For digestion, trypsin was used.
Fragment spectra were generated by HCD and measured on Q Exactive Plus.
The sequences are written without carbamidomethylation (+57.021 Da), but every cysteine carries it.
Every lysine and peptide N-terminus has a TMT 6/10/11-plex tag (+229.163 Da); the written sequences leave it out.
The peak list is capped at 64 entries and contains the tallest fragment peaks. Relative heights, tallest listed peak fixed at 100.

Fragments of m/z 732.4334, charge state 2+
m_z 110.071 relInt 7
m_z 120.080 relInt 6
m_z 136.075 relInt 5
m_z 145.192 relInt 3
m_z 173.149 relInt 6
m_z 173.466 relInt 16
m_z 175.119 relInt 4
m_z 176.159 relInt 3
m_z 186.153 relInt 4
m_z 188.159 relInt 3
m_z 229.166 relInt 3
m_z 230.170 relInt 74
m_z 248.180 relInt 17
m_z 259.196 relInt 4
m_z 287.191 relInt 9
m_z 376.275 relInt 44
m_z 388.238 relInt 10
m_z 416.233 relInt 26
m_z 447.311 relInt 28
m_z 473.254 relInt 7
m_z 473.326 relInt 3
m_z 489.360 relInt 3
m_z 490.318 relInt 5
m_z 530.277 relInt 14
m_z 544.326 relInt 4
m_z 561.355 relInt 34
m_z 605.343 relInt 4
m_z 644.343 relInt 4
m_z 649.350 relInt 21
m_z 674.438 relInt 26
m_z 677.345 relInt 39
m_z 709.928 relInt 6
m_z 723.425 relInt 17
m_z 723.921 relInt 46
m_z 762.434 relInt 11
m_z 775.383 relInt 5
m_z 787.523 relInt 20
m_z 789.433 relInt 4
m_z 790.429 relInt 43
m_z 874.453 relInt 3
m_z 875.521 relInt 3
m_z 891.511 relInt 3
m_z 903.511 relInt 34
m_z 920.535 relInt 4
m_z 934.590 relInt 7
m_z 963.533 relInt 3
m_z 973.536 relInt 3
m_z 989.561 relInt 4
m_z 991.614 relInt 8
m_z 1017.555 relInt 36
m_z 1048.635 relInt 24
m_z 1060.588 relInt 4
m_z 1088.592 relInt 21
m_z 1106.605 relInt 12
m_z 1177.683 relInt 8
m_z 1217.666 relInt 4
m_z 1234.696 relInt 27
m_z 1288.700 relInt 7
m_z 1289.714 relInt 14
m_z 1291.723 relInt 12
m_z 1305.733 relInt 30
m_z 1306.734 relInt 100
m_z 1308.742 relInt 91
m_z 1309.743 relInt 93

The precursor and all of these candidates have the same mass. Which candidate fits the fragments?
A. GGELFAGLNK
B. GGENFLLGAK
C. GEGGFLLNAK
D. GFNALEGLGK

C (GEGGFLLNAK).

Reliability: high
Peak labels: 120.080 immonium F, 230.170 tag ion, 259.196 a(1), 287.191 b(1), 376.275 y(1), 388.238 a(2), 416.233 b(2), 447.311 y(2), 473.254 b(3), 530.277 b(4), 544.326 y(3)-NH3, 561.355 y(3), 649.350 a(5), 674.438 y(4), 677.345 b(5), 723.425 p-H2O 2+, 723.921 p-NH3 2+, 762.434 a(6), 787.523 y(5), 790.429 b(6), 875.521 a(7), 903.511 b(7), 934.590 y(6), 989.561 a(8), 991.614 y(7), 1017.555 b(8), 1048.635 y(8), 1088.592 b(9), 1177.683 y(9)